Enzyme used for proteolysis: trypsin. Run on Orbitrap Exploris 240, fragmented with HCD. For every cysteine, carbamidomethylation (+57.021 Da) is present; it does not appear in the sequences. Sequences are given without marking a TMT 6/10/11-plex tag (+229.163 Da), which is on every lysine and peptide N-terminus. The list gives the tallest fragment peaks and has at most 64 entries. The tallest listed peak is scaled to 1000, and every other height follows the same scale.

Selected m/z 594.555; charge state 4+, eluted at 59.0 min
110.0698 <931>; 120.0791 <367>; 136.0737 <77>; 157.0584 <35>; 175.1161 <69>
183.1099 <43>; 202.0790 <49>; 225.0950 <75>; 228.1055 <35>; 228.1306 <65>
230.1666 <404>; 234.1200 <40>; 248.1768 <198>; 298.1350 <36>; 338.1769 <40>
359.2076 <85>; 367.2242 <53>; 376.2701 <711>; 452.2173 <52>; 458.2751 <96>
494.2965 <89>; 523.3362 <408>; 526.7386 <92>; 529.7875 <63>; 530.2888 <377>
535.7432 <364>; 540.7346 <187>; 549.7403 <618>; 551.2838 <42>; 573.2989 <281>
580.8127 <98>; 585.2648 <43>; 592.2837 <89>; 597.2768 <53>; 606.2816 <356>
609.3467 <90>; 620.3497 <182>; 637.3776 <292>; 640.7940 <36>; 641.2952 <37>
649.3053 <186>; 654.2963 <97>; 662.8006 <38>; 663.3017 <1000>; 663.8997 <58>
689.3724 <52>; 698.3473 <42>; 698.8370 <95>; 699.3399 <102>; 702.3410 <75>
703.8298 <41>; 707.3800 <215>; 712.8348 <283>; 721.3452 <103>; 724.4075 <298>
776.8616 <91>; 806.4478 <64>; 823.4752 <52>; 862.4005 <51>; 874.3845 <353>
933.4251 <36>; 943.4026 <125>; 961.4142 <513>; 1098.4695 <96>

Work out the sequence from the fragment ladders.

The precursor has m/z 594.555 and charge 4+, which gives a neutral mass of 2374.191 Da.

Here is the y series, read from the C-terminus and starting from water plus a proton (19.018):
y1 376.2701: +357.2523 = K(+229.16)
y2 523.3362: +147.0661 = F
y3 637.3776: +114.0414 = N
y4 724.4075: +87.0299 = S
y5 823.4752: +99.0677 = V
From the final y ion to the whole peptide (MH+): 1551.72 = a gap (residues unknown)

Series: b; read from: N-terminus; start: a proton (1.007):
b1 359.2076: +358.2003 = E with the terminal +229.16
b2 458.2751: +99.0675 = V
b3 573.2989: +115.0238 = D
b4 702.3410: +129.0421 = E
b6 874.3845: +172.0435 = perhaps D + G (order unknown)
b7 961.4142: +87.0297 = S
b8 1098.4695: +137.0553 = H

From b 1098.4695, y 823.4752 and the neutral mass: 454.26 = a gap (residues unknown)

Result: EVDE[172.0435 Da]SH[454.26 Da]VSNFK, incomplete where a mass is shown.

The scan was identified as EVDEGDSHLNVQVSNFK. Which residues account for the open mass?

The gap of 172.0435 is GD, calculated 172.048.
The gap of 454.26 is LNVQ, calculated 454.254.
Calculated mass 2374.217 Da; observed 2374.191 Da.

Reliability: confident
Explained peaks:
| m/z | ion |
|---|---|
| 376.2701 | y1 +K |
| 523.3362 | y2 +F |
| 637.3776 | y3 +N |
| 724.4075 | y4 +S |
| 823.4752 | y5 +V |
| 359.2076 | b1 +E |
| 458.2751 | b2 +V |
| 573.2989 | b3 +D |
| 702.3410 | b4 +E |
| 874.3845 | b6 +GD |
| 961.4142 | b7 +S |
| 1098.4695 | b8 +H |
| 549.7403 | b8 2+ |
| 606.2816 | b9 2+ +L |
| 663.3017 | b10 2+ +N |
| 712.8348 | b11 2+ +V |
| 776.8616 | b12 2+ +Q |
| 620.3497 | y3-NH3 |
| 707.3800 | y4-NH3 |
| 806.4478 | y5-NH3 |
| 943.4026 | b7-H2O |
| 540.7346 | b8-H2O 2+ |
| 597.2768 | b9-H2O 2+ |
| 654.2963 | b10-H2O 2+ |
| 703.8298 | b11-H2O 2+ |
| 933.4251 | a7 |
| 202.0790 | int. SN |
| 225.0950 | int. SH |
| 228.1306 | int. LN |
| 338.1769 | int. SHL |
| 452.2173 | int. SHLN |
| 110.0698 | imm. H |
| 120.0791 | imm. F |
| 230.1666 | whole tag |